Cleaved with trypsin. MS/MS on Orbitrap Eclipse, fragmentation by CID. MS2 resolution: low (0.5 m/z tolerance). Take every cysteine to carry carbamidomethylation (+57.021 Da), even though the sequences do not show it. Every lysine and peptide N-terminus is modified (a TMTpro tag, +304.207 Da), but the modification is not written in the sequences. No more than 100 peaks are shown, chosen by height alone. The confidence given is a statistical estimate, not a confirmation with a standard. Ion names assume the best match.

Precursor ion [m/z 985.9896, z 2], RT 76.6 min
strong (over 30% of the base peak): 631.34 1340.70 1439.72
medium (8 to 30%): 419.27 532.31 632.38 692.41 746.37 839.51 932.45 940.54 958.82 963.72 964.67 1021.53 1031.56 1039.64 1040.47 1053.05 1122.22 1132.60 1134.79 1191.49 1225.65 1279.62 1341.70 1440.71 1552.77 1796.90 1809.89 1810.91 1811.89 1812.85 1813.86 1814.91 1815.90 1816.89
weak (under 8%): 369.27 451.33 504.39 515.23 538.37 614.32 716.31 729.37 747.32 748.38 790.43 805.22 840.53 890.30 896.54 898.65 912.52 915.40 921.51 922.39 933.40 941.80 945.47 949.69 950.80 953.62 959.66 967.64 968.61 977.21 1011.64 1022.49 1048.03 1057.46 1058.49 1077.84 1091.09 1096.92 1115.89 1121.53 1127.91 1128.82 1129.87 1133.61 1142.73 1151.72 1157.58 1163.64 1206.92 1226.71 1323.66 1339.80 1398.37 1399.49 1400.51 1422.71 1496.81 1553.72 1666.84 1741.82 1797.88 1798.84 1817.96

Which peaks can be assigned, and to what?
- y6, 631.34
- y7 +D, 746.37
- y8 +W, 932.45
- y9 +V, 1031.56
- y10 +T, 1132.60
- y11 +F, 1279.62
- y12 +C, 1439.72
- y13 +I, 1552.77
- b1 +N, 419.27
- b3 +IC, 692.41
- b4 +F, 839.51
- b5 +T, 940.54
- b6 +V, 1039.64
- b7 +W, 1225.65
- b8 +D, 1340.70
- b10 +VG, 1496.81
- b13 +GQD, 1796.90
- y6-17, 614.32
- y7-17, 729.37
- y8-17, 915.40
- b6-18, 1021.53
- b8-17, 1323.66
- a2, 504.39
- a5, 912.52
- a6, 1011.64
- y5 or b2, 532.31
- p-18^2+, 977.21
- y6 iso1, 632.38
- y7 iso1, 747.32
- b4 iso1, 840.53
- y8 iso1, 933.40
- b6 iso1, 1040.47
- y10 iso1, 1133.61
- b7 iso1, 1226.71
- b8 iso1, 1341.70
- y12 iso1, 1440.71
- b13 iso1, 1797.88

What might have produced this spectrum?
- NICFTVWDVGGQDR (confidence 99%)

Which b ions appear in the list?
b1, b3, b4, b5, b6, b7, b8, b10 and b13.

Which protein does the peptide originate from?
ADP-ribosylation factor 4 (ARF4, P18085), residues 60 to 73.

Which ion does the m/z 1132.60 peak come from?
That peak, m/z 1132.60, is y10: the last 10 residues (TVWDVGGQDR), charge 1+.

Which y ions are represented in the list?
y6, y7, y8, y9, y10, y11, y12 and y13.